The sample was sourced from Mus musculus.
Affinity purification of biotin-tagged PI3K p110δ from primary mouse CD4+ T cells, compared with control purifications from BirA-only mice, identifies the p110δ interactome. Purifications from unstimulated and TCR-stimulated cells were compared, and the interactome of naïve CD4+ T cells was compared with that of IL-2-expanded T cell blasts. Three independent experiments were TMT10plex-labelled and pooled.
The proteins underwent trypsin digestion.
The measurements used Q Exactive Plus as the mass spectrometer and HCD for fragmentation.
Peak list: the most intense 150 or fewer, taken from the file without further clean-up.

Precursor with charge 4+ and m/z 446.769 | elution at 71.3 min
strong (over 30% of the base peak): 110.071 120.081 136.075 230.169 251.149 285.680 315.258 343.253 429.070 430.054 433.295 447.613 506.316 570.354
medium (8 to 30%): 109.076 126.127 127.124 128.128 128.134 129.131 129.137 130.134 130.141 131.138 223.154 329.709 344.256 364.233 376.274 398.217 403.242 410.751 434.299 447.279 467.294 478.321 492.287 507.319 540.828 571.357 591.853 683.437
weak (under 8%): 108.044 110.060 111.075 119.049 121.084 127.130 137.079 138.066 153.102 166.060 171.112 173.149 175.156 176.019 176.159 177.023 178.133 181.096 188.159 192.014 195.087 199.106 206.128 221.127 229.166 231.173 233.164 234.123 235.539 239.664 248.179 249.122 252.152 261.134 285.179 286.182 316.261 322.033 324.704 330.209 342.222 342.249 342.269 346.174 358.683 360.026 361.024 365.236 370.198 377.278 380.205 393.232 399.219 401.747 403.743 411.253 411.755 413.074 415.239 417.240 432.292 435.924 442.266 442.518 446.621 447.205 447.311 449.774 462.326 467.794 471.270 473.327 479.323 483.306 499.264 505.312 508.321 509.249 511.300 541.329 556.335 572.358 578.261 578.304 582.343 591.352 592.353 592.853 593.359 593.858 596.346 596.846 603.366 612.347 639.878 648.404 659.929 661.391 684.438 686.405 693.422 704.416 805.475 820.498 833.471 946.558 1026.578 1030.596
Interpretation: (tmt)-IYPTFLHLHGK(tmt)
ID confidence: 0.99
Other possibilities: none
Chemical formula: C81[13C]8H136N18[15N]2O18
Backbone bonds with an ion: 10 of 10
From protein: FACT complex subunit SSRP1 (Ssrp1, Q08943)
Location: 218-228
Peak assignments: 376.274 is y1, 433.295 is y2, 570.354 is y3, 285.680 is y3(2+), 683.437 is y4, 342.222 is y4(2+), 820.498 is y5, 410.751 is y5(2+), 467.294 is y6(2+), 540.828 is y7(2+), 591.352 is y8(2+), 639.878 is y9(2+), 343.253 is b1, 506.316 is b2, 603.366 is b3, 704.416 is b4, 582.343 is y8-H2O(2+), 686.405 is b4-H2O, 833.471 is b5-H2O, 946.558 is b6-H2O, 315.258 is a1, 478.321 is a2, 442.266 is prec-H2O(4+), 171.112 is int PT-CO, 181.096 is int PT-H2O, 195.087 is int HG, 199.106 is int PT, 221.127 is int TF-CO, 223.154 is int LH-CO, 249.122 is int TF, 251.149 is int LH, 346.174 is int PTF, 364.233 is int LHL, 398.217 is int FLH, 499.264 is int TFLH, 511.300 is int FLHL, 110.071 is imm(H), 120.081 is imm(F), 136.075 is imm(Y), 230.169 is intact tag, 126.127 is reporter, 127.124 is reporter, 127.130 is reporter, 128.128 is reporter, 128.134 is reporter, 129.131 is reporter, 129.137 is reporter, 130.134 is reporter, 130.141 is reporter, 131.138 is reporter, 111.075 is imm(H) 13C, 121.084 is imm(F) 13C, 137.079 is imm(Y) 13C, 231.173 is intact tag 13C, 252.152 is int LH 13C, 286.182 is y3(2+) 13C, 316.261 is a1 13C, 344.256 is b1 13C, 365.236 is int LHL 13C, 377.278 is y1 13C, 399.219 is int FLH 13C, 411.253 is y5(2+) 13C, 411.755 is y5(2+) 13C2, 434.299 is y2 13C, 442.518 is prec-H2O(4+) 13C, 467.794 is y6(2+) 13C, 479.323 is a2 13C, 507.319 is b2 13C, 508.321 is b2 13C2, 541.329 is y7(2+) 13C, 571.357 is y3 13C, 572.358 is y3 13C2, 591.853 is y8(2+) 13C, 592.353 is y8(2+) 13C2, 592.853 is y8(2+) 13C3, 684.438 is y4 13C